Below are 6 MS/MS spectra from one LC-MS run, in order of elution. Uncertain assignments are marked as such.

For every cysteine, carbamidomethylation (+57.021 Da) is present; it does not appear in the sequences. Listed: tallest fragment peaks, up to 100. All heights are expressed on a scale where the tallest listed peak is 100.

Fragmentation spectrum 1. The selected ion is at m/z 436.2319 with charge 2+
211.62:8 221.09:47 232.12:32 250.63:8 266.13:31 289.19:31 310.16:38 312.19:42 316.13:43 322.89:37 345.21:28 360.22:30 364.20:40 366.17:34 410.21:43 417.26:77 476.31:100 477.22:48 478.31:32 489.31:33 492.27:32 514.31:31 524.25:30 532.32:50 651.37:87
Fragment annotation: nothing assigned
Peptide matches: no peptide assigned
Precursor neutral mass: 870.449 Da

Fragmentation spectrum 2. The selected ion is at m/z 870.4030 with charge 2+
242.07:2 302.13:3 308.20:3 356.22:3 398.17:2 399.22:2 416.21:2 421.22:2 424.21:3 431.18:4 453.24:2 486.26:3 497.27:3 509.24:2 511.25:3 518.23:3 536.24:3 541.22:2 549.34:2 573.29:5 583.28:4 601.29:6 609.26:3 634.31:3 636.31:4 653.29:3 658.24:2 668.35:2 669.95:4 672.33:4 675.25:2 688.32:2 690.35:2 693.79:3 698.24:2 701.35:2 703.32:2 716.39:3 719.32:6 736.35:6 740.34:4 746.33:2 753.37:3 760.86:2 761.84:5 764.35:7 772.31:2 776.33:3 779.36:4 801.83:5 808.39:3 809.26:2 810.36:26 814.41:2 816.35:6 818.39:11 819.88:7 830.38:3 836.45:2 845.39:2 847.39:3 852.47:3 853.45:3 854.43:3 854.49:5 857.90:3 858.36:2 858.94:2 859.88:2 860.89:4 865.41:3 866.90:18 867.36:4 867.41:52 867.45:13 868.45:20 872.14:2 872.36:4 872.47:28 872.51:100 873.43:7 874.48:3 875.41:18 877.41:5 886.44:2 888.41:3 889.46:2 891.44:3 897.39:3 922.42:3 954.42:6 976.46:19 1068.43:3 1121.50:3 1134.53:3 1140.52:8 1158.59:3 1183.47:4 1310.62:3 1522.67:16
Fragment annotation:
818.39: y8
875.41: y9
976.46: y10
302.13: b3
431.18: b4
601.29: b6
764.35: b7
922.42: b9
703.32: y7-18
1121.50: y11-18
760.86: y15-17(2+)
583.28: b6-18
746.33: b7-18
847.39: b8-18
573.29: a6
Peptide matches:
- SDVEGLYTGPPSDSTSK (fairly high)
Molecular formula: C73H114N18O31
Monoisotopic mass: 1738.7897 Da
Precursor neutral mass: 1738.791 Da
Stretches of unproven order: S1-V3, G5-L6, P10-K17

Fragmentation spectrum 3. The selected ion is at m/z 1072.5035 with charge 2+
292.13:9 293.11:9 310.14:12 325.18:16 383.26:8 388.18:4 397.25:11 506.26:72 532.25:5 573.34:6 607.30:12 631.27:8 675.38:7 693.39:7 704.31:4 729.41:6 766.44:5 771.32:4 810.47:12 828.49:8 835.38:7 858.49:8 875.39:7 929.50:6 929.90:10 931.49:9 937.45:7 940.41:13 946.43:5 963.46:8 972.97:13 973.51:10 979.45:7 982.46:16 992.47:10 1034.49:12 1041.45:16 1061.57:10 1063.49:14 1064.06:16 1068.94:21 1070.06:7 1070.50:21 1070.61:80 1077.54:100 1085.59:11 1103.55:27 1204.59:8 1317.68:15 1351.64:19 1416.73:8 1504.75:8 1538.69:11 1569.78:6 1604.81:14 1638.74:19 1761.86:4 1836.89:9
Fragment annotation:
310.14: y2
506.26: y4
607.30: y5
940.41: y8
1041.45: y9
1103.55: b9
1204.59: b10
1351.64: b11
1638.74: b14
292.13: y2-18
293.11: y2-17
982.46: y17-17(2+)
972.97: b17-18(2+)
1063.49: parent-18(2+)
325.18: int. PVQ
Peptide matches:
- YSQHFVDLLTM(ox)GETPVQY (fairly high)
Molecular formula: C97H142N22O31S
Monoisotopic mass: 2142.9932 Da
Precursor neutral mass: 2142.992 Da
Stretches of unproven order: Y1-L9, G12-E13, P15-V16, Q17-Y18

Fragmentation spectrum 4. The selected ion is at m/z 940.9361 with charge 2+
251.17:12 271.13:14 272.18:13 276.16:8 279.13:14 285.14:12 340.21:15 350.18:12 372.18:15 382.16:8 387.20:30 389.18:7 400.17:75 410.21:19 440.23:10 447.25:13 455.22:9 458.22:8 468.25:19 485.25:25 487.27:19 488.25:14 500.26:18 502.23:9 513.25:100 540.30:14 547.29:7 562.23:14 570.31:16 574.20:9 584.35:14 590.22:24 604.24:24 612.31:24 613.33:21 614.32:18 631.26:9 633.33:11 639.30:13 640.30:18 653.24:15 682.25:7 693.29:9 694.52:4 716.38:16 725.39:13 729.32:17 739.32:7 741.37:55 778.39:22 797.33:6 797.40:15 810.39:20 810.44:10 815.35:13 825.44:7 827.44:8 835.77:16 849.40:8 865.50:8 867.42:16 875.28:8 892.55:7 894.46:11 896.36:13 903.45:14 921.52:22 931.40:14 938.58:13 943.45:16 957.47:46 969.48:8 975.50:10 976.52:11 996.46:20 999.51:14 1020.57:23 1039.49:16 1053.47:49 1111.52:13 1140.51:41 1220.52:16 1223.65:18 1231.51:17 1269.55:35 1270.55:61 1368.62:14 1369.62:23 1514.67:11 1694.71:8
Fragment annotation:
276.16: y2
639.30: y5
867.42: y7
996.46: y8
1053.47: y9
1140.51: y10
1269.55: y11
1368.62: y12
271.13: b2
400.17: b3
513.25: b4
612.31: b5
741.37: b6
849.40: y7-18
382.16: b3-18
810.39: b7-18
372.18: a3
1369.62: y12 isotope
Peptide matches:
- (ac)-IDELVESGEEVSEFEK (fairly high)
Molecular formula: C81H125N17O34
Monoisotopic mass: 1879.8575 Da
Precursor neutral mass: 1879.858 Da
Stretches of unproven order: I1-D2, E10-V11, S12-F14, E15-K16

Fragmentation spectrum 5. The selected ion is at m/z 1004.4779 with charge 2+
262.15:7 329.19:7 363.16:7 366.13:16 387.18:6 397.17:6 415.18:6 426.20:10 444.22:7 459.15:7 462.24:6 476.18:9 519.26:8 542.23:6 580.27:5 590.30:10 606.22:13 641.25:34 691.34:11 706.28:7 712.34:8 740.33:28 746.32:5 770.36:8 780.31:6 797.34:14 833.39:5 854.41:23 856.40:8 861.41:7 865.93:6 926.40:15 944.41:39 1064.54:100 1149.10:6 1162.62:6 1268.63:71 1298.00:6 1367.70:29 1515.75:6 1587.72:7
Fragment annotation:
590.30: y4
691.34: y5
854.41: y6
1064.54: y8
1268.63: y10
1367.70: y11
641.25: b5
740.33: b6
797.34: b7
944.41: b8
476.18: b4-18
780.31: b7-17
926.40: b8-18
1587.72: b13-17
712.34: a6
462.24: int. SQFV
Peptide matches:
- N(deam)YSQFVGFPIYTWQEK (fairly high)
Molecular formula: C97H130N20O27
Monoisotopic mass: 2006.9414 Da
Precursor neutral mass: 2006.941 Da
Stretches of unproven order: N1-F5, P9-I10, W13-K16

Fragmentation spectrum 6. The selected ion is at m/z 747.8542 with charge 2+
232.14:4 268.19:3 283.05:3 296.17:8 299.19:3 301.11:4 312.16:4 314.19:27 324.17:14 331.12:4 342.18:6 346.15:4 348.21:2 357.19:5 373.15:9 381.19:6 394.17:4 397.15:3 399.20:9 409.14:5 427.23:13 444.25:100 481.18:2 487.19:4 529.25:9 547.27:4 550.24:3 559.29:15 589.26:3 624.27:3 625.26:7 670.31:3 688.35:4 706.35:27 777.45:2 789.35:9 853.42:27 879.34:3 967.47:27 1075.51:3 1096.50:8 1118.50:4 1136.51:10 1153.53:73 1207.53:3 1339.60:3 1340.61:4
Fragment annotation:
444.25: y4
559.29: y5
706.35: y6
853.42: y7
967.47: y8
1096.50: y9
1153.53: y10
1339.60: y11
670.31: y11(2+)
342.18: b2
399.20: b3
789.35: b6
427.23: y4-17
688.35: y6-18
1136.51: y10-17
324.17: b2-18
381.19: b3-18
624.27: b5-18
625.26: b5-17
314.19: a2
301.11: int. GEN
373.15: int. WGE
487.19: int. WGEN
1340.61: y11 isotope
Peptide matches:
- (ac)-LWGENFFDPATR (medium)
Precursor neutral mass: 1493.694 Da

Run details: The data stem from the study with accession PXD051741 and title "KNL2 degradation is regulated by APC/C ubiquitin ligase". Source species: Arabidopsis thaliana. Sample details: extract: IgG bead affinity purification, in-gel tryptic digest. Protease for the digest: trypsin. The experiment used maXis as its mass spectrometer.